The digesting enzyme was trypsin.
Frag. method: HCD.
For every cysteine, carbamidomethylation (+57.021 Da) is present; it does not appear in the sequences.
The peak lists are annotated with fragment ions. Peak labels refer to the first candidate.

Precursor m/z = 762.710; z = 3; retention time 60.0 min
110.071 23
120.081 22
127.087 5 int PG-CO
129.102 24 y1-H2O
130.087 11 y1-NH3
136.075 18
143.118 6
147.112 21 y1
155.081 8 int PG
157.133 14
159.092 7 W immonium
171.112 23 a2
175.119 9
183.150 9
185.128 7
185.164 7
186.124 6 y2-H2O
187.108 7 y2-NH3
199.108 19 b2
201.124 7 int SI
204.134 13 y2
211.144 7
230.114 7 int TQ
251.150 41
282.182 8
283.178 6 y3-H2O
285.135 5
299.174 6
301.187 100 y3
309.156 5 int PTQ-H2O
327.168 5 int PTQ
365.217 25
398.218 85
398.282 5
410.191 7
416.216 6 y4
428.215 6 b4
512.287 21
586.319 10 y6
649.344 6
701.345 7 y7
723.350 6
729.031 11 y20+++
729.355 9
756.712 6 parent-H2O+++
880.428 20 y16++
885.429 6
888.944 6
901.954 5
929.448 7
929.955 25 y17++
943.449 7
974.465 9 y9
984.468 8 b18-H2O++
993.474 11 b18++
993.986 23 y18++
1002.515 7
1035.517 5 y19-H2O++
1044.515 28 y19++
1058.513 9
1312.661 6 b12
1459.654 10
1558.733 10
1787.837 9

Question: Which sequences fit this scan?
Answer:
1. TPTQVMNRPSSISWDGLDPGK, probability 99%